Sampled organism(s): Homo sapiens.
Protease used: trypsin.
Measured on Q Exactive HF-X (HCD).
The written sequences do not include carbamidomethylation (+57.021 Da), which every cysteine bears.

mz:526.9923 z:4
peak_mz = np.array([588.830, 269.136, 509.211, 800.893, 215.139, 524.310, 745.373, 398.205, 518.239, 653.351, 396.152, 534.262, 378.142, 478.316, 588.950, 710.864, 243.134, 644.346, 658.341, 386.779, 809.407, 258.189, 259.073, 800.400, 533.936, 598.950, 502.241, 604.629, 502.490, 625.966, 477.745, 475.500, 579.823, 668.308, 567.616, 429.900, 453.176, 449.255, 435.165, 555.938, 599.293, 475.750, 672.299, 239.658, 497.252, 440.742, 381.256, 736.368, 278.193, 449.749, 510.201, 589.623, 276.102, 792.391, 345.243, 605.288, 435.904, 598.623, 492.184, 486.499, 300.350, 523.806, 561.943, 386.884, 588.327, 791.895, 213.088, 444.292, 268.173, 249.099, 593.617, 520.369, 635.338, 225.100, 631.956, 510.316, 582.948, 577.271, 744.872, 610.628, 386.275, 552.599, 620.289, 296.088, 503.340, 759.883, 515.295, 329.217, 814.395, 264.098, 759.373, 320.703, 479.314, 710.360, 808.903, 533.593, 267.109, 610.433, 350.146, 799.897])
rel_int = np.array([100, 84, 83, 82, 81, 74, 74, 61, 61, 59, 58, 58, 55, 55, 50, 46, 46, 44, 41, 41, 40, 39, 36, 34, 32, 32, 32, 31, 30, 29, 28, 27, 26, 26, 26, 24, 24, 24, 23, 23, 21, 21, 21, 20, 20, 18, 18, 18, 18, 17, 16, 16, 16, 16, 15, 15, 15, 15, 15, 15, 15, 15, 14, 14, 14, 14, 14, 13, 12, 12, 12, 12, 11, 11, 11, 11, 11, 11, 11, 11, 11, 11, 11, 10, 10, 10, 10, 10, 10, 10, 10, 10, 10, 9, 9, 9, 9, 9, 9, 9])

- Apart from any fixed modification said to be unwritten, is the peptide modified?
  Yes, it carries oxidation on M3, phosphorylation on S5, a heavy SILAC label on R11, a SILAC label on K12 and a heavy SILAC label on R16.

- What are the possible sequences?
  LEM(ox)QS(ph)DEECDR(+6)K(+4)PLSR(+6) [99%]

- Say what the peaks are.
  588.83,y9^2+
215.14,a2
524.31,y8^2+
745.37,y12-98^2+
653.35,y10^2+
710.86,y11^2+
243.13,b2
644.35,y10-18^2+
386.78,y6^2+
809.41,y13-98^2+
258.19,y6^3+
579.82,y9-18^2+
239.66,y4^2+
381.26,y3
435.90,y10^3+
444.29,y7^2+
268.17,y2
610.43,y5

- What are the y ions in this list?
  y2, y3, y4, y5, y6, y7, y8, y9, y10 and y11.